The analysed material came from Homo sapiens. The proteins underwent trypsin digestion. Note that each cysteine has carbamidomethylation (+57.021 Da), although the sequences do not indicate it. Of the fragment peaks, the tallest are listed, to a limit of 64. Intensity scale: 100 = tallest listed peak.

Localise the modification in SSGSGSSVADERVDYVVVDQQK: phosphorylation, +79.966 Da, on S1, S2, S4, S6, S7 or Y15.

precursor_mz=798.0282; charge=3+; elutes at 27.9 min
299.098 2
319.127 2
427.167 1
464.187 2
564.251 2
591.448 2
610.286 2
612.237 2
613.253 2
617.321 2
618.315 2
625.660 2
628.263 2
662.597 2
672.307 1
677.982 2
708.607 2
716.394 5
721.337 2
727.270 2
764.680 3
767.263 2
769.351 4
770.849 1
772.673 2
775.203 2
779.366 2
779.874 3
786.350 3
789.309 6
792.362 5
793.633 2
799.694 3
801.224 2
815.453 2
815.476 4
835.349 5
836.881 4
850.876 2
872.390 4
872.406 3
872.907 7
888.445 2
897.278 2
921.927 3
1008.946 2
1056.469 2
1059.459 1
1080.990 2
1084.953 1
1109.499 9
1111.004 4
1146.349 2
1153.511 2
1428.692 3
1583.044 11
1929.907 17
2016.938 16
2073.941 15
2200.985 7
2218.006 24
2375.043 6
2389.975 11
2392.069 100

Modification site Y15, peptide SSGSGSSVADERVDY(ph)VVVDQQK. With the modification on Y15 there is a fit to b10 at 835.349, y13++ at 836.881 and y15++ at 921.927; with it on S7 there is not. Judged by b10 at 835.349, y13++ at 836.881 and y16 at 1929.907, the fit is to Y15 and not to S6. When tested against y16 at 1929.907, y17 at 2016.938 and y18 at 2073.941, the placement at Y15 holds and the placement at S4 does not.

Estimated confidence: secure, 99%
Fragment annotation: 319.127 b4; 610.286 b13++; 617.321 y5; 716.394 y6; 770.849 y12-NH3++; 779.366 y12++; 779.874 y12++ M+1; 789.309 b15++; 792.362 precursor-NH3+++; 815.453 y7; 835.349 b10; 836.881 y13++; 872.406 y14++; 921.927 y15++; 1059.459 b20++; 1080.990 y19++; 1109.499 y20++; 1428.692 y11; 1929.907 y16; 2016.938 y17; 2073.941 y18; 2200.985 y20-NH3; 2218.006 y20; 2392.069 precursor